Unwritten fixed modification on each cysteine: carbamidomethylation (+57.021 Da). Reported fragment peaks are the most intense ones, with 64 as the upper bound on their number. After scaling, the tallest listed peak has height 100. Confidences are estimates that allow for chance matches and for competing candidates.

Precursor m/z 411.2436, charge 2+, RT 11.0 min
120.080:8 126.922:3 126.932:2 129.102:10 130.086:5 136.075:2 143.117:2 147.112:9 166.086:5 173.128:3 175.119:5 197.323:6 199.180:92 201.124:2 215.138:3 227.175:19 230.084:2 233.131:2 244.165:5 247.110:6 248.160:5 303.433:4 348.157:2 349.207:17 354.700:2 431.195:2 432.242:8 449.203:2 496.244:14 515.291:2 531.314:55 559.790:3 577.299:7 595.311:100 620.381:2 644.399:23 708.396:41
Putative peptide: IIVM(ox)TTK (prob. 0.99)
Mods: oxidation on M4
Mass error: -0.2 ppm
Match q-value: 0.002
Protein match: protein-tyrosine-phosphatase (PTPN11, A0A2B4SC62)
Peak assignments:
129.102: y(1)-H2O+
130.086: y(1)-NH3+
147.112: y(1)+
199.180: a(2)+
227.175: b(2)+
247.110: VM(ox) internal
248.160: y(2)+
348.157: VM(ox)T internal
349.207: y(3)+
354.700: y(6)++
432.242: y(4)-CH4SO+
449.203: VM(ox)TT internal
496.244: y(4)+
531.314: y(5)-CH4SO+
577.299: y(5)-H2O+
595.311: y(5)+
644.399: y(6)-CH4SO+
708.396: y(6)+

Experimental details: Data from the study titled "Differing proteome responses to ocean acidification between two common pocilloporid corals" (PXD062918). Species of origin: Stylophora pistillata. Sample conditions: material: whole body tissue; treatment: seawater pCO2 ~940 ppm; time: 62 days; medium: seawater at 28 C; method: Q Exactive HF, label-free. The proteins underwent trypsin digestion. Fragmentation mode: HCD.